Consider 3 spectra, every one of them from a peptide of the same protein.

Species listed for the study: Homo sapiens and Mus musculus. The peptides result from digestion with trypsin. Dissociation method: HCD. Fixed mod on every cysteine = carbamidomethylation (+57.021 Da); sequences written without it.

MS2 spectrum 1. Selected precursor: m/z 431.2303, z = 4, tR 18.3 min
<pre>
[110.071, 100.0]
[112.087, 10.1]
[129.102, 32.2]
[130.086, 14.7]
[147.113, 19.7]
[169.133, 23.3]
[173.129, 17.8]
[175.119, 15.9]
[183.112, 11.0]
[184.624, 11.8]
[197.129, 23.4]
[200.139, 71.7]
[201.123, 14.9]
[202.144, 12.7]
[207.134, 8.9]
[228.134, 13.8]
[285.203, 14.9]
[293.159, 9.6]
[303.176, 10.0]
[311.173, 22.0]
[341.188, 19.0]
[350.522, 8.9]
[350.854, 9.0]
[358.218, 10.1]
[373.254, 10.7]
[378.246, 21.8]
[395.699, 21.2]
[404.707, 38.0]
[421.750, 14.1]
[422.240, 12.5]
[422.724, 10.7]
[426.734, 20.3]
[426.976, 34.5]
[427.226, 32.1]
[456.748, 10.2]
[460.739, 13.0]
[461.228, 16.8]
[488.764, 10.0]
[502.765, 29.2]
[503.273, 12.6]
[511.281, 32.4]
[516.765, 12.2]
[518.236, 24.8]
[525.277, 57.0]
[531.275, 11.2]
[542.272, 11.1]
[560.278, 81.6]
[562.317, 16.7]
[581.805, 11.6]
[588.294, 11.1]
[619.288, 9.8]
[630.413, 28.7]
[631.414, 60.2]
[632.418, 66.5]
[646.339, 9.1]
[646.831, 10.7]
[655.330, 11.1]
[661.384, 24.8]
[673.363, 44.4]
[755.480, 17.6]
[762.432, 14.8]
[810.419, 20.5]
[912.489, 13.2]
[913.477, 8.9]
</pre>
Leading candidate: RKQEELQHLEQQR 0.99
Fragment matches:
110.071	H immonium
112.087	R-NH3 immonium
175.119	y1
207.134	b3 2+
285.203	b2
303.176	y2
350.522	b8 3+
350.854	b8 3+ M+1
426.976	precursor-NH3 4+
427.226	precursor-NH3 4+ M+1
456.748	b7 2+
460.739	y7-H2O 2+
461.228	y7-NH3 2+
516.765	b8-NH3 2+
525.277	b8 2+
542.272	y4-H2O
560.278	y4
581.805	y9-H2O 2+
646.339	b10 2+
655.330	y10 2+
673.363	y5
810.419	y6
912.489	b7

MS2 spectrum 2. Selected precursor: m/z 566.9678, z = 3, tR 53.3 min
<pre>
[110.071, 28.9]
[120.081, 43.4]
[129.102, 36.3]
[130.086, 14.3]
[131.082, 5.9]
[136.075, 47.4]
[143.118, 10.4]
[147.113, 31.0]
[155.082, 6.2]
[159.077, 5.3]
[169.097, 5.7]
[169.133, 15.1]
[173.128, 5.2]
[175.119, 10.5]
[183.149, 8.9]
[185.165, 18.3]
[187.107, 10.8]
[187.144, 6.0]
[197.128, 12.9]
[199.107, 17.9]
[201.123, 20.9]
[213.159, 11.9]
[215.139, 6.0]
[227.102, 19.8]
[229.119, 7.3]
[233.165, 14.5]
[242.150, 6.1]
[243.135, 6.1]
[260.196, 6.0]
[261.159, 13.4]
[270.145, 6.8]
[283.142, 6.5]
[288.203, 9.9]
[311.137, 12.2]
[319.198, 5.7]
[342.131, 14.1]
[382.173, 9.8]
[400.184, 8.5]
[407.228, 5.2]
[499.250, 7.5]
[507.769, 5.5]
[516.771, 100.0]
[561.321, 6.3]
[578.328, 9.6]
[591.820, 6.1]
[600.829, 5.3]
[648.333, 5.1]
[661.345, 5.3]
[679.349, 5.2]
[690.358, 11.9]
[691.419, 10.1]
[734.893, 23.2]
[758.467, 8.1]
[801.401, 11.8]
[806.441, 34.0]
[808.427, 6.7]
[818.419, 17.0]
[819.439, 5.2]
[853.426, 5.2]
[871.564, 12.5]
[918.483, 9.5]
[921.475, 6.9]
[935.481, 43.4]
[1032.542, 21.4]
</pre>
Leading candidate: EAQAVPATLQELEATK 0.99
Fragment matches:
129.102	y1-H2O
130.086	y1-NH3
147.113	y1
311.137	b3-H2O
319.198	y3
382.173	b4-H2O
400.184	b4
499.250	b5
507.769	y9-H2O 2+
561.321	y5
591.820	y11-H2O 2+
600.829	y11 2+
690.358	y6
801.401	y7-NH3
818.419	y7
1032.542	y9

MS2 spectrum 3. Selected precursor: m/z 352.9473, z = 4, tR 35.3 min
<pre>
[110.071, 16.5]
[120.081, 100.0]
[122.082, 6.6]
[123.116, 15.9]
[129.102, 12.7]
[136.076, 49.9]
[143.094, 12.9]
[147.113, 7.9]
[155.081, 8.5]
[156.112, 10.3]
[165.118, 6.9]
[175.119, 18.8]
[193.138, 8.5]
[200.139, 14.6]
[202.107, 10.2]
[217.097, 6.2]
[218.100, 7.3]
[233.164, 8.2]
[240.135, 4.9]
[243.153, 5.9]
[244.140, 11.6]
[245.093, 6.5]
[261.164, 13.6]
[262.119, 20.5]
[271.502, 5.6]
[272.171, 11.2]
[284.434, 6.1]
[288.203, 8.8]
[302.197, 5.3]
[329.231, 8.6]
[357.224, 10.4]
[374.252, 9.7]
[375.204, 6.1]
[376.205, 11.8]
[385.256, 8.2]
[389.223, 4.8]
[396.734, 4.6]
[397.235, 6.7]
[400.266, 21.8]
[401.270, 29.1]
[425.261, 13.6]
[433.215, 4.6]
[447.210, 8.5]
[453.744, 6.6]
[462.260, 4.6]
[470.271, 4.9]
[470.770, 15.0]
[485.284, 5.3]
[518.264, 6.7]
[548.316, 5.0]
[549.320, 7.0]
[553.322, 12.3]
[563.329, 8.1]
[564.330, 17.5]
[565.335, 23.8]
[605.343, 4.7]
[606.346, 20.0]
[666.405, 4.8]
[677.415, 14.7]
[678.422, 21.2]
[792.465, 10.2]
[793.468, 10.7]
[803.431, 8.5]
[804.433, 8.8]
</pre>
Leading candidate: RSIQEELQHLR 0.99
Fragment matches:
110.071	H immonium
175.119	y1
244.140	b2
288.203	y2
329.231	a3
357.224	b3
425.261	y3
453.744	y7-H2O 2+
485.284	b4
518.264	y8-NH3 2+
553.322	y4
666.405	y5

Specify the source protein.
Plectin (Plec, Q9QXS1, Mus musculus).